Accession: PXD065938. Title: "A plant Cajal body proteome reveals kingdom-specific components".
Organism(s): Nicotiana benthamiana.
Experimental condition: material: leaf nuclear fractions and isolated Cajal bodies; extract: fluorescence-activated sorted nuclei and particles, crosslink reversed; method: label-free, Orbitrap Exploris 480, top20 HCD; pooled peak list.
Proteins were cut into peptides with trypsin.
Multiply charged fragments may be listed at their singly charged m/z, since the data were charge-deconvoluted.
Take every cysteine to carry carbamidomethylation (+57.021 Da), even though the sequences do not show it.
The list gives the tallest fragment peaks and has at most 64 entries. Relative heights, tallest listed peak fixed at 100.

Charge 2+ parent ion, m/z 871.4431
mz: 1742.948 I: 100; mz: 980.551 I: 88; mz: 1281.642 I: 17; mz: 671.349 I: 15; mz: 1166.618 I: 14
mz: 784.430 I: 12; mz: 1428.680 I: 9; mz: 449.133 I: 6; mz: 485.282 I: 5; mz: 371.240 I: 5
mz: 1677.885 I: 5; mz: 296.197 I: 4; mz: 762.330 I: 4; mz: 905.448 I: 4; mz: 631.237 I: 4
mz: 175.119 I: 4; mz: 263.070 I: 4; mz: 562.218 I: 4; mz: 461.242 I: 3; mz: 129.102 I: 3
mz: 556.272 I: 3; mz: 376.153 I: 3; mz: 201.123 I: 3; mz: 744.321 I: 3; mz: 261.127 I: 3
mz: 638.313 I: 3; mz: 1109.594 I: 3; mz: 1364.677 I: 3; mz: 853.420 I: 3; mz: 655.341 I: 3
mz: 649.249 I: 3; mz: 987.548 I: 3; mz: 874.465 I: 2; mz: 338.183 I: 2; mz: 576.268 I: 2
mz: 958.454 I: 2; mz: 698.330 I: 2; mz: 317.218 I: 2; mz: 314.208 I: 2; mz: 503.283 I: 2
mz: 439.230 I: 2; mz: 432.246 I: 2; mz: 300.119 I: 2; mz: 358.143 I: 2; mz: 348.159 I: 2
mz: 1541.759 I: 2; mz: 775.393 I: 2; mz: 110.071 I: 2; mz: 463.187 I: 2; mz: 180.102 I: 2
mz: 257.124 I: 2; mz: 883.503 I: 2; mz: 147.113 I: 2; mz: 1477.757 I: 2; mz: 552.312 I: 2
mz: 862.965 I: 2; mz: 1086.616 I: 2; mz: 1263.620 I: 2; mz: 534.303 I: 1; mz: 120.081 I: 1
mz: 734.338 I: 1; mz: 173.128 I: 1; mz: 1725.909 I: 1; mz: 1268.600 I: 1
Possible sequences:
* LSIM[Oxidation]DGEPVLGENPVR (prob. 99%)
Modifications: oxidation on M4 | Monoisotopic mass: 1740.8716 Da | Mass error: +0.0 ppm | Backbone bonds with an ion: 12 of 15 | Measured neutral mass: 1740.872 Da
Labelled peaks: [(980.551, "y9+"), (1281.642, "y12+"), (671.349, "y6+"), (1166.618, "y11+"), (784.430, "y7+"), (1428.680, "y13+"), (449.133, "int M[Oxidation]DGE"), (485.282, "y4+"), (371.240, "y3+"), (296.197, "b3-H2O+"), (762.330, "b7+"), (175.119, "y1+"), (263.070, "int M[Oxidation]D"), (461.242, "b4+"), (376.153, "int IM[Oxidation]D"), (201.123, "b2+"), (744.321, "b7-H2O+"), (261.127, "int IM[Oxidation]"), (1109.594, "y10+"), (1364.677, "y13-CH4SO+"), (576.268, "b5+"), (958.454, "b9+"), (698.330, "b7-CH4SO+"), (314.208, "b3+"), (348.159, "int SIM[Oxidation]"), (1541.759, "y14+"), (463.187, "int SIM[Oxidation]D"), (883.503, "y8+"), (1477.757, "y14-CH4SO+"), (1263.620, "y12-H2O+"), (734.338, "a7+"), (173.128, "a2+")]